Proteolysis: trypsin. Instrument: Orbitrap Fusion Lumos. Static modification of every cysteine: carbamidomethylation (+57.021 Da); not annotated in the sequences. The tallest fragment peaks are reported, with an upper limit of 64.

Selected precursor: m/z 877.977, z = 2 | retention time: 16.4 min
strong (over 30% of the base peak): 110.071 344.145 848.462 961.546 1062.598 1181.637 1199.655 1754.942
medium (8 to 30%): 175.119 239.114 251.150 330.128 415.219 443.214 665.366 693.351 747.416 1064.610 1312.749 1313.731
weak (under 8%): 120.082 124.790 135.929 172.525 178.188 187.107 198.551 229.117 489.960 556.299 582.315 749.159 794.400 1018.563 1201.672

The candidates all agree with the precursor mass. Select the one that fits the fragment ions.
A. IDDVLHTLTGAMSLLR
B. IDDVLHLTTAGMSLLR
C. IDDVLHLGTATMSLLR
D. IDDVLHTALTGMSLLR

IDDVLHTLTGAMSLLR, candidate A. The counts of b and y ions that match are 13 for A, 11 for B, 9 for C and 11 for D.

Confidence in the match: confident
Fragment annotation:
110.071 → imm(H)
175.119 → y1
229.117 → b2
239.114 → int HT
251.150 → int LH
330.128 → int DDV
344.145 → b3
415.219 → a4
443.214 → b4
556.299 → b5
693.351 → b6
747.416 → y7
794.400 → b7
848.462 → y8
961.546 → y9
1062.598 → y10
1181.637 → y11-H2O
1199.655 → y11
1312.749 → y12
1754.942 → precursor